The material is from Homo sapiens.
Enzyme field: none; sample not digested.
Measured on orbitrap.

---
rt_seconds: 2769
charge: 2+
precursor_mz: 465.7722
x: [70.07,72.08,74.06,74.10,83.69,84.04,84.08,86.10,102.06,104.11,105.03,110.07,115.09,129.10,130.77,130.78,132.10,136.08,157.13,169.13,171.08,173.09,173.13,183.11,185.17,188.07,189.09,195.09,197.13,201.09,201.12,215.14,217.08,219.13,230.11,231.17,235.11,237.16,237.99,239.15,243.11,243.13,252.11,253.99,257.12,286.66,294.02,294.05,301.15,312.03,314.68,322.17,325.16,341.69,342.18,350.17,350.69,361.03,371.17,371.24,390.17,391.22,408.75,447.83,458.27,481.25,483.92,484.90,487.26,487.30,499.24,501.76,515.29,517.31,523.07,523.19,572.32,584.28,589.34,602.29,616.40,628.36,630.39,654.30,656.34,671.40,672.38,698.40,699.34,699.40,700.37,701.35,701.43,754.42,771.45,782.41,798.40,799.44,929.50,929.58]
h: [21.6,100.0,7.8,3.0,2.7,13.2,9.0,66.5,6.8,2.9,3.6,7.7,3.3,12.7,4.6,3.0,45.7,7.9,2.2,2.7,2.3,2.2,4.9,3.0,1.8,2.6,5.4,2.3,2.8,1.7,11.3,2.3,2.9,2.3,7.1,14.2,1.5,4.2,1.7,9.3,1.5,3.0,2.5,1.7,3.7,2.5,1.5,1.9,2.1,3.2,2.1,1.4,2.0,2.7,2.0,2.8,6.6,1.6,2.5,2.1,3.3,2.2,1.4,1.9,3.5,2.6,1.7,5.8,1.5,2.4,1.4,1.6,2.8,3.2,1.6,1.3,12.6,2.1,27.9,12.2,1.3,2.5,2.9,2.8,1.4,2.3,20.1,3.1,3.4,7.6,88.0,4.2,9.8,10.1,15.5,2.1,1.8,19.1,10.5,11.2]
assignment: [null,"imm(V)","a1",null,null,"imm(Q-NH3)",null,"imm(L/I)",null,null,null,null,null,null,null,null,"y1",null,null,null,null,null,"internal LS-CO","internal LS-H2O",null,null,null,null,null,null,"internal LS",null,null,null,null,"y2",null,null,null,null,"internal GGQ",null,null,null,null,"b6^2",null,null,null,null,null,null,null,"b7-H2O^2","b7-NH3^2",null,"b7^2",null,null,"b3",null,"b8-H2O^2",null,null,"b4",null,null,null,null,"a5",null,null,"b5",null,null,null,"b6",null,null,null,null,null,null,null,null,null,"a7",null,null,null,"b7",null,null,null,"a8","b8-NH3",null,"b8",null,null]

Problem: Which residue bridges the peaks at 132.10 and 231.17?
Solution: The spacing comes out at 99.07. That corresponds to valine (V), residue mass 99.07.

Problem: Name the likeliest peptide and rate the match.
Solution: TRLSGGQVL (good)